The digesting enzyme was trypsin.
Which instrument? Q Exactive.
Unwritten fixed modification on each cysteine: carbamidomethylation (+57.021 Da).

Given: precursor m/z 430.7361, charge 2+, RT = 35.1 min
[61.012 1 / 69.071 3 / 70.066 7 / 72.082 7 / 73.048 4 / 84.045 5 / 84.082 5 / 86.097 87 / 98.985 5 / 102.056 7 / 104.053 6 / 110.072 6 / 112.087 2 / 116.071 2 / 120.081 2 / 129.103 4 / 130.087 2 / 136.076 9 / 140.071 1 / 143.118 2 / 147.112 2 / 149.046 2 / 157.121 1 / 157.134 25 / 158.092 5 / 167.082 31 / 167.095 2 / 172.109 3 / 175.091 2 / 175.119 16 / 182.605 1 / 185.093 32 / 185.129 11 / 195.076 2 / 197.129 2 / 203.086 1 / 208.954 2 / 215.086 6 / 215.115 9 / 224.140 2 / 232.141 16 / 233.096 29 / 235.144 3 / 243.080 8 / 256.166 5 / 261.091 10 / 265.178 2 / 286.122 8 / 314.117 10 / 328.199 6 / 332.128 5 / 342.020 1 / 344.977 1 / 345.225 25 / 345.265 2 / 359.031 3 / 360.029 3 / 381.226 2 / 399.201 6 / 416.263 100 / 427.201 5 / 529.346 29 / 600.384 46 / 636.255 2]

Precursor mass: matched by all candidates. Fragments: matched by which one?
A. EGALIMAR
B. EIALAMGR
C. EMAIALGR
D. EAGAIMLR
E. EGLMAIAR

Chosen: C (EMAIALGR). The b and y ion matches total 1 for A, 2 for B, 9 for C, 1 for D and 1 for E.

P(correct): 0.99
Assignments: 84.045 -> E-H2O immonium, 86.097 -> L/I immonium, 102.056 -> a1, 104.053 -> M immonium, 112.087 -> R-NH3 immonium, 157.134 -> int AI-CO, 158.092 -> y1-NH3, 175.091 -> int MA-CO, 175.119 -> y1, 185.129 -> int AI, 203.086 -> int MA, 215.115 -> y2-NH3, 232.141 -> y2, 233.096 -> a2, 243.080 -> b2-H2O, 256.166 -> int AIA, 261.091 -> b2, 265.178 -> y5²⁺, 314.117 -> b3-H2O, 328.199 -> y3-NH3, 332.128 -> b3, 345.225 -> y3, 416.263 -> y4, 427.201 -> b4-H2O, 529.346 -> y5, 600.384 -> y6